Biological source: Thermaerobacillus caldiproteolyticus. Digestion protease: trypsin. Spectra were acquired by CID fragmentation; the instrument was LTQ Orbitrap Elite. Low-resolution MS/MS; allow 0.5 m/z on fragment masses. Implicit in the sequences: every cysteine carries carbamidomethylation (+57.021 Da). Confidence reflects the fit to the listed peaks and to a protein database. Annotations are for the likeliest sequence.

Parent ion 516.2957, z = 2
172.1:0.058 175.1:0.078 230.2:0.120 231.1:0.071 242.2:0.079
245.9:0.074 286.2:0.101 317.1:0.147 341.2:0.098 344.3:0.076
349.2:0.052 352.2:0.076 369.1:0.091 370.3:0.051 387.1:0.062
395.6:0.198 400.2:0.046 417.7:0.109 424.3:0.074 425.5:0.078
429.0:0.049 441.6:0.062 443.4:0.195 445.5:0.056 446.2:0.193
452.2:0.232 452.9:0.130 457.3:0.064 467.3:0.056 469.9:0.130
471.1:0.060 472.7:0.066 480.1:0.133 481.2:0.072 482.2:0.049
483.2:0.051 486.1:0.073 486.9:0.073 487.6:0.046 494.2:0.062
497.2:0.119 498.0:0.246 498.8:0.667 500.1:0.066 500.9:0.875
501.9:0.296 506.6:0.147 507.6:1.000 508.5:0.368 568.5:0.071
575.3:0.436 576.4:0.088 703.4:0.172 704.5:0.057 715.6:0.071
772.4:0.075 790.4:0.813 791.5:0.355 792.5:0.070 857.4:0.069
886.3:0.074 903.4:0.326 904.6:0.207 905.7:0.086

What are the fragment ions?
175.1 [y1 +R]; 245.9 [y2 +A]; 317.1 [y3 +A]; 446.2 [y4 +E]; 575.3 [y5 +E]; 703.4 [y6 +K]; 352.2 [y6(2+)]; 790.4 [y7 +S]; 395.6 [y7(2+)]; 903.4 [y8 +L]; 452.2 [y8(2+)]; 242.2 [b2 +KL]; 457.3 [b4 +SK]; 857.4 [b8]; 772.4 [y7-H2O]; 886.3 [y8-NH3]; 443.4 [y8-H2O(2+)]; 507.6 [precursor-H2O(2+)]; 576.4 [y5 13C]; 704.5 [y6 13C]; 791.5 [y7 13C]; 904.6 [y8 13C]

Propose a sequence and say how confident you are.
#1 KLSKEEAAR: 99%